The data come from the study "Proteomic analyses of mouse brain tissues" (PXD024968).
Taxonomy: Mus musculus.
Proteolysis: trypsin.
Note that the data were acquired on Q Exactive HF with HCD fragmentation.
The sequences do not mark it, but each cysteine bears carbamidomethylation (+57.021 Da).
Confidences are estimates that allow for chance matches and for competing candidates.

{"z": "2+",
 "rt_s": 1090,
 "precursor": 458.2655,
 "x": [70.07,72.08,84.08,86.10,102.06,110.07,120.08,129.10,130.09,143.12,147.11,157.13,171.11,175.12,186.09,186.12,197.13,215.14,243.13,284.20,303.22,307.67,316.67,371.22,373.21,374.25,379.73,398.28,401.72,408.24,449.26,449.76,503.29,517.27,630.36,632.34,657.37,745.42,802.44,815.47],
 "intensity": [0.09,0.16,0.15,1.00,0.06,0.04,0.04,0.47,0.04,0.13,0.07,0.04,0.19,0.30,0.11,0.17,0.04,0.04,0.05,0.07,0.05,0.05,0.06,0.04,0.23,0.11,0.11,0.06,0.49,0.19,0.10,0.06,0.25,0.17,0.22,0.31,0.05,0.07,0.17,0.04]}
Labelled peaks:
mz,ion
175.12,y1 +R
303.22,y2 +K
374.25,y3 +A
503.29,y4 +E
632.34,y5 +E
316.67,y5²⁺
745.42,y6 +L
373.21,y6²⁺
802.44,y7 +G
401.72,y7²⁺
171.11,b2 +LG
284.20,b3 +L
307.67,y5-H2O²⁺
143.12,a2
449.26,p-H2O²⁺
449.76,p-NH3²⁺
215.14,internal LE-CO
243.13,internal LE
84.08,immonium K-NH3
86.10,immonium L/I
102.06,immonium E
Proposed sequence: LGLEEAKR 0.99
Formula: C39H70N12O13; Calculated monoisotopic mass: 914.5185 Da; Bonds covered: 7 of 7; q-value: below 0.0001; Organism: Mus musculus; Precursor neutral mass: 914.516 Da